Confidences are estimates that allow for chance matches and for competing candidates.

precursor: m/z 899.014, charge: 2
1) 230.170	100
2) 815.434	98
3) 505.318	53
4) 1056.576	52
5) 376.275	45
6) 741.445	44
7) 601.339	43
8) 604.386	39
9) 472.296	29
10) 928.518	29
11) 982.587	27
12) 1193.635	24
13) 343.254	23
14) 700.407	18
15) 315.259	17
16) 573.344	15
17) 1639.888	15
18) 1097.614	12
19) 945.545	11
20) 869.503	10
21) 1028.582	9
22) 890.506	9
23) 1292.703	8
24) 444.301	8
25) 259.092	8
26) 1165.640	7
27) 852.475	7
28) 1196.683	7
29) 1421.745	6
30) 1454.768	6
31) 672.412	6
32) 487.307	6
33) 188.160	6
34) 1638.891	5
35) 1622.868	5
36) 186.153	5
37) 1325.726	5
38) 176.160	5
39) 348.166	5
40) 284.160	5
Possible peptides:
- [TMT6plex]-LEEVDLQHVEK[TMT6plex] [99%]
Modifications: a TMT 6/10/11-plex tag on the N-terminus and a TMT 6/10/11-plex tag on K11 | Chemical formula: C74[13C]8H135N17[15N]2O25 | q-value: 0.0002 | Protein: Titin (sls, Q9I7U4) | Residues: 6148-6158 | Protein's organism: Drosophila melanogaster | Observed mass: 1796.013 Da | Residues whose order the peaks leave open: none
Peak identities:
230.17: intact tag
815.43: b_5
505.32: y_2
1056.58: b_7
376.28: y_1
741.45: y_4
601.34: b_3
604.39: y_3
472.30: b_2
928.52: b_6
982.59: y_6
1193.64: b_8
343.25: b_1
700.41: b_4
315.26: a_1
573.34: a_3
1097.61: y_7
869.50: y_5
1028.58: a_7
1292.70: b_9
444.30: a_2
259.09: internal EE
1165.64: a_8
852.48: y_5-NH3
1196.68: y_8
1421.75: b_10
1454.77: y_10
672.41: a_4
487.31: y_2-H2O
1325.73: y_9

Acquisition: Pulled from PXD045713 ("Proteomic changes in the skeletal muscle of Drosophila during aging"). The sample material stems from Drosophila melanogaster. The sample: run type: fraction series; strain: w1118; material: thorax (skeletal muscle), male; mixed conditions: age 1 week and 8 weeks; fraction: 8. The sample was digested using trypsin. The instrument was Orbitrap Fusion, and the fragmentation method was HCD.